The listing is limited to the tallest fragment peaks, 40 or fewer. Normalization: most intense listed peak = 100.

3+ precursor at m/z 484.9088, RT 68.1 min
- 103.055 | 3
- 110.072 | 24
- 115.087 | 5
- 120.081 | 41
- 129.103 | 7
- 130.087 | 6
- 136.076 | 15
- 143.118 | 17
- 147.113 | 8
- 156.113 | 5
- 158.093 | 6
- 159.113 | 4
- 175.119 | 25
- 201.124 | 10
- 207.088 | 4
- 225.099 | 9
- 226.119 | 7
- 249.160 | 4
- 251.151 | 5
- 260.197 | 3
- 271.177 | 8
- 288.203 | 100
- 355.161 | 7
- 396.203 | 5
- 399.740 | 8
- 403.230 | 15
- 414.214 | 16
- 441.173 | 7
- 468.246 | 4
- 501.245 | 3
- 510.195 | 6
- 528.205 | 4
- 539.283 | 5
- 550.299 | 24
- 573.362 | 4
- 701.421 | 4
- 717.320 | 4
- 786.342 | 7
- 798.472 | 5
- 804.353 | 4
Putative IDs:
1. YIHSTDSVFDIR | firm
Modified residues: none; Calculated monoisotopic mass: 1451.7045 Da; Precursor error: +0.1 ppm; Intensity explained: 73%; Cleavages seen: 8 of 11; Precursor neutral mass: 1451.705 Da; Order not fixed by the main ion series: Y1-H3, T5-D6
Assigned peaks: 110.072 is H immonium; 120.081 is F immonium; 136.076 is Y immonium; 158.093 is y1-NH3+; 175.119 is y1+; 207.088 is internal HS-H2O; 225.099 is internal HS; 249.160 is a2+; 251.151 is internal IH; 271.177 is y2-NH3+; 288.203 is y2+; 396.203 is b3-H2O+; 403.230 is y3+; 414.214 is b3+; 441.173 is internal HSTD; 501.245 is b4+; 550.299 is y4+; 717.320 is b6+; 786.342 is b7-H2O+; 804.353 is b7+

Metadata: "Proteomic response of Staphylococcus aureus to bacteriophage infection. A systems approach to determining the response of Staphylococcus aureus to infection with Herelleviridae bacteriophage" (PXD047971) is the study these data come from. The specimen is from Staphylococcus aureus. Sample conditions: strain: SA191REV (sequence type 239); material: cells; medium: LB. The proteins had been digested by trypsin. Measured on Q Exactive HF.